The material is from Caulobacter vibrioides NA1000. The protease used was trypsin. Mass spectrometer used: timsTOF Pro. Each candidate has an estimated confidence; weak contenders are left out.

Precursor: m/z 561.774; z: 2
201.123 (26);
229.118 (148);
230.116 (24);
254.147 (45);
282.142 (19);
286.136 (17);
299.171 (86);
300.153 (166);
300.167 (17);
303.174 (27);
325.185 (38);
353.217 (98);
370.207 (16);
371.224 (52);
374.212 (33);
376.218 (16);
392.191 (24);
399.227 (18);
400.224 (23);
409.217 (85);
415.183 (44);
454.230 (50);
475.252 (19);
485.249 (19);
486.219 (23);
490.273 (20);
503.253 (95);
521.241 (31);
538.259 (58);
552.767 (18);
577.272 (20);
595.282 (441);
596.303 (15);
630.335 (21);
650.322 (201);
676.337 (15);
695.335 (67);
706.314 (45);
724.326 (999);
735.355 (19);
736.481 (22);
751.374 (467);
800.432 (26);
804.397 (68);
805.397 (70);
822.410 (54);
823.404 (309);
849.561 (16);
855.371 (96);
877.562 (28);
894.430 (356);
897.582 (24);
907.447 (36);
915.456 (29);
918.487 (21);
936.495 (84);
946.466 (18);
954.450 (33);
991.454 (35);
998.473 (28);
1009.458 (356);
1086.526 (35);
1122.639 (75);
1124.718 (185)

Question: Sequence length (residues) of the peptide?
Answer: It has 10 residues.

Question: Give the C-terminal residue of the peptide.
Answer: R, that is, arginine.

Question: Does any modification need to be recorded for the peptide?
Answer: None.

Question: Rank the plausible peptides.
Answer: IDAVEGEFSR [0.99]

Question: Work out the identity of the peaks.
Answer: 409.22 (y3); 538.26 (y4); 595.28 (y5); 724.33 (y6); 823.40 (y7); 894.43 (y8); 1009.46 (y9); 229.12 (b2); 300.15 (b3); 399.23 (b4); 392.19 (y3-NH3); 521.24 (y4-NH3); 577.27 (y5-H2O); 706.31 (y6-H2O); 991.45 (y9-H2O); 282.14 (b3-H2O); 201.12 (a2); 552.77 (precursor-H2O^2); 415.18 (internal DAVE)

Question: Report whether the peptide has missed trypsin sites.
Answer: It has none.

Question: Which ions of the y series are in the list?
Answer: y3, y4, y5, y6, y7, y8 and y9.

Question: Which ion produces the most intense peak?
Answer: For m/z 724.326, the assignment is y6: the last 6 residues (EGEFSR), charge 1+.